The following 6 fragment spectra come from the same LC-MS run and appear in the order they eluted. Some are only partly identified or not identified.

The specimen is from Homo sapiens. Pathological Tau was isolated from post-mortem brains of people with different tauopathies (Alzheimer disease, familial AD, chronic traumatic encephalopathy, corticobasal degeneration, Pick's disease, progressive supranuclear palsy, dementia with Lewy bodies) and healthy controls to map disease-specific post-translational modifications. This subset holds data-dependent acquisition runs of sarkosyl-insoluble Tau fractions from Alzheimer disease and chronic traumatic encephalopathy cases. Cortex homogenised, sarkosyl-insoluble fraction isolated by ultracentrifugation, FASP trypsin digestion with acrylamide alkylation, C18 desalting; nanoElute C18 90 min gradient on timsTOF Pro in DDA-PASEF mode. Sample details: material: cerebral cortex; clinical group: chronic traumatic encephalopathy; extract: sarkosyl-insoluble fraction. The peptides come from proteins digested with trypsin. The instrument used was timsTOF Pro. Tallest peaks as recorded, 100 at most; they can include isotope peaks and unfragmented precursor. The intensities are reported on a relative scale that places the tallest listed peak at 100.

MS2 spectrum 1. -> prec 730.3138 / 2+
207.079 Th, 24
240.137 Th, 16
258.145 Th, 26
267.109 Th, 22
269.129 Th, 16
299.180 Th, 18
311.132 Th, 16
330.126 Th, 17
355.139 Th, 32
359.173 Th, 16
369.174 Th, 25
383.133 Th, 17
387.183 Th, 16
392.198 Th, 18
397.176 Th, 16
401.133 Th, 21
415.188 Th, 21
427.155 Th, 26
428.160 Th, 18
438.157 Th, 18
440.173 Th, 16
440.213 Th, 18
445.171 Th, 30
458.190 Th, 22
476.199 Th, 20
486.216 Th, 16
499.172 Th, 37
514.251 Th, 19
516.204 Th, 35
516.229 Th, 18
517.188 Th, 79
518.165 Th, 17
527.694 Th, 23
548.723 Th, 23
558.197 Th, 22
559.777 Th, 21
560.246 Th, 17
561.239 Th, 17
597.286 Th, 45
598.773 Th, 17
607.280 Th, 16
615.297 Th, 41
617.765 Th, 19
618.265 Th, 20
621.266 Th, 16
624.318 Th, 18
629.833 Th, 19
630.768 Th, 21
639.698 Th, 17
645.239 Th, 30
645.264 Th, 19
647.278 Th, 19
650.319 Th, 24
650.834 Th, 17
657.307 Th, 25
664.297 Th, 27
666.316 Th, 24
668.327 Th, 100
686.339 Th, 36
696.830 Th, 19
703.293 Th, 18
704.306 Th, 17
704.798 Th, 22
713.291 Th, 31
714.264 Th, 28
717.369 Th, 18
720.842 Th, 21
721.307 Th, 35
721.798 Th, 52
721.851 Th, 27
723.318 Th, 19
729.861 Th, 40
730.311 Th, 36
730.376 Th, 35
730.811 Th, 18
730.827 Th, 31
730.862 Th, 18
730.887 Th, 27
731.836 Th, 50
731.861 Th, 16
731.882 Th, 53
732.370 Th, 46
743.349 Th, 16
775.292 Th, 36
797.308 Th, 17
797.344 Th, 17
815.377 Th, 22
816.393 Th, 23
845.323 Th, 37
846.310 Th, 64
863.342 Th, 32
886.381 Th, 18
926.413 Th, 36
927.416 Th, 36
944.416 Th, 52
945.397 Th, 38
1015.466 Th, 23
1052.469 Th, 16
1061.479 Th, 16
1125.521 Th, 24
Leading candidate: EKEEVAEEAQS(-h2o)GGD
Probability: 45%
Other possibilities: EKEEVAEEAQSGGD(-h2o), 40%
Localization is not certain.
Protein: Gamma-synuclein (SNCG, O76070)
Assigned peaks (best match): 668.327 b6-H2O | 721.798 precursor-NH3^2 | 944.416 b8 | 597.286 b5-H2O | 615.297 b5 | 499.172 y6-NH3 | 845.323 y9 | 730.311 precursor^2 | 686.339 b6 | 926.413 b8-H2O | 927.416 b8-H2O+i | 516.204 y6 | 721.307 precursor-H2O^2 | 645.239 y7 | 445.171 y5 | 258.145 b2 | 427.155 y5-H2O | 369.174 b3-H2O | 1125.521 b10-H2O | 1015.466 b9 | 458.190 internal EEAQ | 815.377 b7 | 516.229 b4 | 730.811 precursor^2+i | 330.126 internal AEE | 240.137 b2-H2O | 387.183 b3

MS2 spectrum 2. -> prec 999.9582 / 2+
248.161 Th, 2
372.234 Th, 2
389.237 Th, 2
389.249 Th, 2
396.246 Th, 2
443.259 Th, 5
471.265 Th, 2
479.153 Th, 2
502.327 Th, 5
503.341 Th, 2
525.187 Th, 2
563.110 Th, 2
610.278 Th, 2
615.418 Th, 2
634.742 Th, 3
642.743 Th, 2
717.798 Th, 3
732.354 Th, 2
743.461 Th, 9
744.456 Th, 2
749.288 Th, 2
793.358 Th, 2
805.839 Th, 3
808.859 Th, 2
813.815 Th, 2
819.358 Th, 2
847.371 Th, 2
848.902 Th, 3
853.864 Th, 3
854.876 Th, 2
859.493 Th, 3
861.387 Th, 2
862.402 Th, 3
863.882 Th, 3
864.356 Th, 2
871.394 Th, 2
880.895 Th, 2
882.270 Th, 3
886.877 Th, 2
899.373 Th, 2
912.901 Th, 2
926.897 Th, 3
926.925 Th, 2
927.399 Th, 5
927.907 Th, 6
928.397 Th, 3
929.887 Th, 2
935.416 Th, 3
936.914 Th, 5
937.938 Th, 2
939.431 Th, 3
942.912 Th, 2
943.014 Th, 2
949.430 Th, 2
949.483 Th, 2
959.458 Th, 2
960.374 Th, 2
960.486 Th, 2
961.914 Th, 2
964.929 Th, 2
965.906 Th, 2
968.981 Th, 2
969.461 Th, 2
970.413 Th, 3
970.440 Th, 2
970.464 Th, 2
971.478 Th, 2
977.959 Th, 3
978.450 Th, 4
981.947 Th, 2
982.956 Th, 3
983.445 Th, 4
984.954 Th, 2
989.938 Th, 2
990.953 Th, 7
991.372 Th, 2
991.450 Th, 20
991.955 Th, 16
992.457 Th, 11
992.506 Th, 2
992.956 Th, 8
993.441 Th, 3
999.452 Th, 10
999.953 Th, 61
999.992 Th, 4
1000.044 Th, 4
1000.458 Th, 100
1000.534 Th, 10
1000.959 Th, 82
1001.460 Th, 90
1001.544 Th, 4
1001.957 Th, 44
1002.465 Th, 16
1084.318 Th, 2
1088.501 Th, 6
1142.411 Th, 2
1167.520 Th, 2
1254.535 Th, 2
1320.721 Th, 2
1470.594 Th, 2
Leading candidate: no confident match

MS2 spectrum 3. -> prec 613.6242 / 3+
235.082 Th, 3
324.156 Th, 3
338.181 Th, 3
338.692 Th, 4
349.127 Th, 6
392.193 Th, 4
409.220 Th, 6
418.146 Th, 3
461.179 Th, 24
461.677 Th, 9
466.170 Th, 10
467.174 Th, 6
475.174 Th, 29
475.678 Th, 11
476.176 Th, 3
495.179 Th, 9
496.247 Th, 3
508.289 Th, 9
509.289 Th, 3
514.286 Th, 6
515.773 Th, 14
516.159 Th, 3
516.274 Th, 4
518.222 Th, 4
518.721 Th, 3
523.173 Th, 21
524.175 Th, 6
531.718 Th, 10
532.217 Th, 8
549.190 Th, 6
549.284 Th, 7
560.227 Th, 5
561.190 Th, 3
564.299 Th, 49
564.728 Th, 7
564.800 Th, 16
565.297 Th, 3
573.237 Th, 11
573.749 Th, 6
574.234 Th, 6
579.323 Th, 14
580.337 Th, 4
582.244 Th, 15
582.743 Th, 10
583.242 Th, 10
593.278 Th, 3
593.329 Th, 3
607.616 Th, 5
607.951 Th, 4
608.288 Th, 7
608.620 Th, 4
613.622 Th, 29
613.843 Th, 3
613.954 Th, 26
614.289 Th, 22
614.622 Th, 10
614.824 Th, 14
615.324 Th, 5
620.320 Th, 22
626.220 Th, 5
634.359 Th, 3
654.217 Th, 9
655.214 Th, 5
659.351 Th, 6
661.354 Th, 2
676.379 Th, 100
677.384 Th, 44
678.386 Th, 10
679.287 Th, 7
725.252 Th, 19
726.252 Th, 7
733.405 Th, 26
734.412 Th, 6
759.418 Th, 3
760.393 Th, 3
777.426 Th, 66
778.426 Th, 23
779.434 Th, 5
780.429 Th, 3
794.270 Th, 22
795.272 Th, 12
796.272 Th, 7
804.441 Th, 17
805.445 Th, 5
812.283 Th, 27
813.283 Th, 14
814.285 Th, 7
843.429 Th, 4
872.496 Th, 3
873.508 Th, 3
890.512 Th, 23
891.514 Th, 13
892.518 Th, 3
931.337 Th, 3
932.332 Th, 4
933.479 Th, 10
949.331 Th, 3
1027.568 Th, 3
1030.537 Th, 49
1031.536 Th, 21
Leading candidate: HN(-nh3)NC(pam)MASHLTPAVYAR
Probability: 45%
Other possibilities: HNN(-nh3)C(pam)MASHLTPAVYAR, 30%
Localization is not certain.
Assigned peaks (best match): 676.379 y6 | 777.426 y7 | 677.384 y6+i | 475.174 b8^2 | 613.622 precursor^3 | 812.283 b7 | 613.954 precursor^3+i | 778.426 y7+i | 890.512 y8 | 614.289 precursor^3+2i | 794.270 b7-H2O | 523.173 b4 | 725.252 b6 | 582.244 b10^2 | 813.283 b7+i | 579.323 y5 | 891.514 y8+i | 795.272 b7-H2O+i | 573.237 b10-H2O^2 | 475.678 b8^2+i | 614.622 precursor^3+3i | 466.170 b8-H2O^2 | 531.718 b9^2 | 582.743 b10^2+i | 583.242 b10^2+2i | 678.386 y6+2i | 508.289 y4 | 654.217 b5 | 495.179 a4 | 532.217 b9^2+i | 726.252 b6+i | 608.288 precursor-H2O^3+2i | 796.272 b7-H2O+2i | 549.284 y10-NH3^2 | 814.285 b7+2i | 524.175 b4+i | 514.286 y9^2 | 659.351 y6-NH3 | 409.220 y3 | 349.127 b3 | 655.214 b5+i | 607.616 precursor-H2O^3 | 779.434 y7+2i | 626.220 a5 | 338.692 y6^2 | 607.951 precursor-H2O^3+i | 608.620 precursor-H2O^3+3i | 392.193 y3-NH3 | 949.331 b8 | 476.176 b8^2+2i | 235.082 b2 | 593.329 y11^2 | 759.418 y7-H2O | 931.337 b8-H2O | 338.181 internal SHL | 509.289 y4+i | 872.496 y8-H2O | 1027.568 y9 | 892.518 y8+2i | 760.393 y7-NH3

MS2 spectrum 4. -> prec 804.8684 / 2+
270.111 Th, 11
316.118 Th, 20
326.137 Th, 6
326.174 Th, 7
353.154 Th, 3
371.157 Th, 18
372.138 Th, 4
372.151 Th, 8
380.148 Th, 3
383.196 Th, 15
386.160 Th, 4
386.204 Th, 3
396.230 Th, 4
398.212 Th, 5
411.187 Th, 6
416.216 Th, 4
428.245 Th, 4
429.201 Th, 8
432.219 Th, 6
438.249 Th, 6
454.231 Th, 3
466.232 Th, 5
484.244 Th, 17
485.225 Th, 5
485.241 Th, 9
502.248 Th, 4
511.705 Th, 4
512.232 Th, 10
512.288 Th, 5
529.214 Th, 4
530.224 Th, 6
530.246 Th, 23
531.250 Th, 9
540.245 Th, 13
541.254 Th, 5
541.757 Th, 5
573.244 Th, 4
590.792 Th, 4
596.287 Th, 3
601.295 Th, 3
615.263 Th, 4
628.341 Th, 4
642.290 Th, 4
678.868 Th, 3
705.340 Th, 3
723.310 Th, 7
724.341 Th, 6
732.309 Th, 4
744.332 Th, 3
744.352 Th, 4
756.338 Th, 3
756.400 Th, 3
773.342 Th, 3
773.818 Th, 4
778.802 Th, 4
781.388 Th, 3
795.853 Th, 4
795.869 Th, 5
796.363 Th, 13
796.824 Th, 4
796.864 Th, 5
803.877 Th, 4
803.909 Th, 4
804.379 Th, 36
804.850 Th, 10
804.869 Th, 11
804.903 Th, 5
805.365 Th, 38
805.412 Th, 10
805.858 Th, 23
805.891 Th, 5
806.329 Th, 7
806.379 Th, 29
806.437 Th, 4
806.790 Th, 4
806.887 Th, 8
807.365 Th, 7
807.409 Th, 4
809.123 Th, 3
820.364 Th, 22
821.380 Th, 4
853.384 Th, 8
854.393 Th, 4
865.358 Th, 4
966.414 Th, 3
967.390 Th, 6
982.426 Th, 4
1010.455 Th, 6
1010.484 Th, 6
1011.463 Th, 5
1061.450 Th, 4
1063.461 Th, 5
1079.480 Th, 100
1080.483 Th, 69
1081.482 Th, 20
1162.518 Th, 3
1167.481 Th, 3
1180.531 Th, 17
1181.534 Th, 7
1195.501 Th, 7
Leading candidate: (fo)-ADTLTPEEC(pam)QQFK
Probability: 80%
Other possibilities: ADT(fo)LTPEEC(pam)QQFK, 5%
Localization is not certain.
Protein: Septin-7 (SEPTIN7, Q16181)
Assigned peaks (best match): 1079.480 y8 | 1080.483 y8+i | 530.246 b5 | 1081.482 y8+2i | 316.118 b3 | 1180.531 y9 | 796.363 precursor-NH3^2 | 540.245 y8^2 | 804.869 precursor^2 | 512.232 b5-H2O | 531.250 b5+i | 853.384 y6 | 429.201 b4 | 1181.534 y9+i | 411.187 b4-H2O | 724.341 y5 | 796.864 precursor-NH3^2+i | 502.248 a5 | 854.393 y6+i | 982.426 y7 | 795.853 precursor-H2O^2 | 1162.518 y9-H2O | 756.338 b7

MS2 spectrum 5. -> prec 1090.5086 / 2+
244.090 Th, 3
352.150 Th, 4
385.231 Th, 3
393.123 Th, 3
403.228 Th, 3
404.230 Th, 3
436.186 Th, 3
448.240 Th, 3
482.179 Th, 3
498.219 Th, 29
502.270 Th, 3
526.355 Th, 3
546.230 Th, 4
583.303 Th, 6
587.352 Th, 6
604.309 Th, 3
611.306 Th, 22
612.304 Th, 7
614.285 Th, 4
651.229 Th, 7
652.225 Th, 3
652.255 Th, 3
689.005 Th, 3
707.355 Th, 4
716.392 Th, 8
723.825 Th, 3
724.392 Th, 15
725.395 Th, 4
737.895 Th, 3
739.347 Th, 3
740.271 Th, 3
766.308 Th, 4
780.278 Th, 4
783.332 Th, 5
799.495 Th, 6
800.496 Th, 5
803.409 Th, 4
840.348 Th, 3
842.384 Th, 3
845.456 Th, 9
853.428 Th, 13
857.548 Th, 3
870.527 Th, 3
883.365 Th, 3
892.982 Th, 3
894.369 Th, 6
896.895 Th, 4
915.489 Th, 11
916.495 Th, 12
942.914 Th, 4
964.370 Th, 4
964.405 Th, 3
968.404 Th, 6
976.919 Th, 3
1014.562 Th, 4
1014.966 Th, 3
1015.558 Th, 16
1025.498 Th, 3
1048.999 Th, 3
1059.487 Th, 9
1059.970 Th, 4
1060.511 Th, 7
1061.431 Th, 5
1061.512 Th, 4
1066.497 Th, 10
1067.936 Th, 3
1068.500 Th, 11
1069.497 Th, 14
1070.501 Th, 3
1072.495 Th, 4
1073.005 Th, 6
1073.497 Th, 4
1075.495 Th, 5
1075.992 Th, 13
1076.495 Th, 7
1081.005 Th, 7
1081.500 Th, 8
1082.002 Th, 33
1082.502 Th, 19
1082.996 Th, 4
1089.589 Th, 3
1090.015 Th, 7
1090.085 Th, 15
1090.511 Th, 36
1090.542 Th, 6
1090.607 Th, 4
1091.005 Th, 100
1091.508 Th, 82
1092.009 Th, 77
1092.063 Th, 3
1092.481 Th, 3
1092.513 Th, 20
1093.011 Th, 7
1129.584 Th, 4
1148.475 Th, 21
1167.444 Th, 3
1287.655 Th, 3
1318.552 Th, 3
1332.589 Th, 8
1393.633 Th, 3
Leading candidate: ALINADELASDVAGAEALLDR and an iron(III) ion in place of three protons (+52.911 Da), position not fixed by the fragments
Probability: 90%
Protein: Spectrin alpha chain, non-erythrocytic 1 (SPTAN1, Q13813)
Assigned peaks: 1090.511 precursor^2 | 1082.002 precursor-NH3^2 | 1082.502 precursor-NH3^2+i | 916.495 y9+i | 915.489 y9 | 716.392 y6 | 651.229 b6 | 587.352 y5 | 1082.996 precursor-NH3^2+2i | 780.278 b7 | 1014.562 y10 | 1129.584 y11 | 403.228 y3 | 964.405 b9 | 840.348 y16-H2O^2 | 1318.552 b13-H2O | 1287.655 y13

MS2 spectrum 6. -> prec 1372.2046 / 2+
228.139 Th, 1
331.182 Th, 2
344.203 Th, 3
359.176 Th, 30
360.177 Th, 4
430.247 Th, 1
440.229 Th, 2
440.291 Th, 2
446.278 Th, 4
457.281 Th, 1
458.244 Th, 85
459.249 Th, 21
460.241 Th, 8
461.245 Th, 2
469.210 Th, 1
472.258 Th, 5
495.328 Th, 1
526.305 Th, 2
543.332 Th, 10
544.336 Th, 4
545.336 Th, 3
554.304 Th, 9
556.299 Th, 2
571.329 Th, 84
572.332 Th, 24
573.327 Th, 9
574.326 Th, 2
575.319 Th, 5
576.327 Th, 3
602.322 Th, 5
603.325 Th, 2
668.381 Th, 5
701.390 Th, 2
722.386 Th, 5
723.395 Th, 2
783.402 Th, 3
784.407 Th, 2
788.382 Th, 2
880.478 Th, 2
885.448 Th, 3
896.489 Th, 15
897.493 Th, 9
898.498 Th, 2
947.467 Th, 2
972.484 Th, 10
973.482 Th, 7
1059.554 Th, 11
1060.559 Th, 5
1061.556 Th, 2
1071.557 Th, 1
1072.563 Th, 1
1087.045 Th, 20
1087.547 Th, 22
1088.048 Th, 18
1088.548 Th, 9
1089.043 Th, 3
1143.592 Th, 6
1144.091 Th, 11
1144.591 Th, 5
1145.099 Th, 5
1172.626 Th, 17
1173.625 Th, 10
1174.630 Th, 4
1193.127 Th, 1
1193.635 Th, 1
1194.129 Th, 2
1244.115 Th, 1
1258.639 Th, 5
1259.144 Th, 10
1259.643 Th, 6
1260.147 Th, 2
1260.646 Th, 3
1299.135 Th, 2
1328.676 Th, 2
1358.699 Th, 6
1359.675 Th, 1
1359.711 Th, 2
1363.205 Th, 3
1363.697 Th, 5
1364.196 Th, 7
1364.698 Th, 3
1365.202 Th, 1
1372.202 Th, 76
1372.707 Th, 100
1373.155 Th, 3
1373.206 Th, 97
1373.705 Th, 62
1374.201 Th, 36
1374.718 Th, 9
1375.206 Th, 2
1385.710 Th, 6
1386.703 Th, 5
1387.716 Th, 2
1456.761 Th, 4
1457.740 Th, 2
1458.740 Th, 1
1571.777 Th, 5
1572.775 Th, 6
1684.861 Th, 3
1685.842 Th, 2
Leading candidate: NIMVIPDLYLN(deam)AGGVTVSYFEWLK
Probability: 95%
Protein: Glutamate dehydrogenase 1, mitochondrial (GLUD1, P00367)
Order not fixed by the main ion series: N1-I2, G14-T16, W22-K24
Assigned peaks: 1372.707 precursor^2+i | 1373.206 precursor^2+2i | 458.244 b4 | 571.329 b5 | 1372.202 precursor^2 | 1373.705 precursor^2+3i | 359.176 b3 | 572.332 b5+i | 1087.547 y19^2+i | 459.249 b4+i | 1087.045 y19^2 | 1088.048 y19^2+2i | 1172.626 b10 | 896.489 b8 | 1059.554 b9 | 1144.091 y20^2+i | 543.332 a5 | 1173.625 b10+i | 1259.144 y22^2+i | 972.484 y7 | 554.304 b5-NH3 | 897.493 b8+i | 1088.548 y19^2+3i | 1364.196 precursor-H2O^2+2i | 973.482 y7+i | 1143.592 y20^2 | 1358.699 b12 | 1572.775 y14+i | 1259.643 y22^2+2i | 1385.710 y12 | 1060.559 b9+i | 1571.777 y14 | 575.319 y4 | 1144.591 y20^2+2i | 668.381 b6 | 1258.639 y22^2 | 722.386 y5 | 1386.703 y12+i | 602.322 internal PDLYL | 1145.099 y20^2+3i | 1363.697 precursor-H2O^2+i | 1456.761 y13 | 1174.630 b10+2i | 360.177 b3+i | 544.336 a5+i | 446.278 y3 | 783.402 b7 | 1364.698 precursor-H2O^2+3i | 344.203 internal IMV | 1684.861 y15 | 1363.205 precursor-H2O^2 | 576.327 y4+i | 885.448 y6 | 1061.556 b9+2i | 1387.716 y12+2i | 1194.129 y21^2+2i | 1328.676 y11 | 603.325 internal PDLYL+i | 898.498 b8+2i | 784.407 b7+i | 1359.711 b12+i | 1260.147 y22^2+3i | 331.182 a3 | 440.229 b4-H2O | 723.395 y5+i | 430.247 a4 | 1193.635 y21^2+i | 457.281 internal IMVI | 228.139 b2 | 1071.557 y8 | 1072.563 y8+i | 1193.127 y21^2